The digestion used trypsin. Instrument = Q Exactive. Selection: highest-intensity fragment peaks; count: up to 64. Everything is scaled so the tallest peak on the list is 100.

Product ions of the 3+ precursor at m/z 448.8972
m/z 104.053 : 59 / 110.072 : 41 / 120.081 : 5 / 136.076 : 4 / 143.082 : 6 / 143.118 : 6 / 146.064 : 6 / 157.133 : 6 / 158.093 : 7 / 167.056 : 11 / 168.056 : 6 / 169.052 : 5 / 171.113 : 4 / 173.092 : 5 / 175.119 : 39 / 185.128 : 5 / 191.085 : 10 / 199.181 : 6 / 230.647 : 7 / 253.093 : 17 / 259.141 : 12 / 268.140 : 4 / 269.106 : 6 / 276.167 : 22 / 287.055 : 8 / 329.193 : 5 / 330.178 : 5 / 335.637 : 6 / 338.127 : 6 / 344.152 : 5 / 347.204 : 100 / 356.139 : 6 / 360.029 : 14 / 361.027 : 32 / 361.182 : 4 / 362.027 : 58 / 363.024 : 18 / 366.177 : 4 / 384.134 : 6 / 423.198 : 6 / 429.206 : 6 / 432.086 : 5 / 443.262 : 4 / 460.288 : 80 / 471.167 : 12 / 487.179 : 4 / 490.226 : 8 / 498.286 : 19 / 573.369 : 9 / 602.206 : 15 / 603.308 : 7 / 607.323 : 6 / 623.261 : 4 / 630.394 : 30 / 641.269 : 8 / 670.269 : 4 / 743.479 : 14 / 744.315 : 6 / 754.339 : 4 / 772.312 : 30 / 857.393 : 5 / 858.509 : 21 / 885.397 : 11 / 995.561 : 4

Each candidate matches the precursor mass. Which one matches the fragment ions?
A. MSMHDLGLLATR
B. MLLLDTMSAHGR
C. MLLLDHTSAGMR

A (MSMHDLGLLATR).

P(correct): 99%
Peak labels: 175.119 y1, 276.167 y2, 347.204 y3, 460.288 y4, 230.647 y4++, 573.369 y5, 630.394 y6, 743.479 y7, 858.509 y8, 995.561 y9, 498.286 y9++, 607.323 y11++, 487.179 b4, 602.206 b5, 772.312 b7, 885.397 b8, 158.093 y1-NH3, 259.141 y2-NH3, 329.193 y3-H2O, 330.178 y3-NH3, 443.262 y4-NH3, 191.085 a2, 744.315 a7, 143.118 internal-LG-CO, 157.133 internal-LA-CO, 171.113 internal-LG, 173.092 internal-AT, 185.128 internal-LA, 253.093 internal-HD, 269.106 internal-MH, 338.127 internal-SMH-H2O, 356.139 internal-SMH, 366.177 internal-HDL, 384.134 internal-MHD, 423.198 internal-HDLG, 471.167 internal-SMHD, 104.053 imm(M), 110.072 imm(H)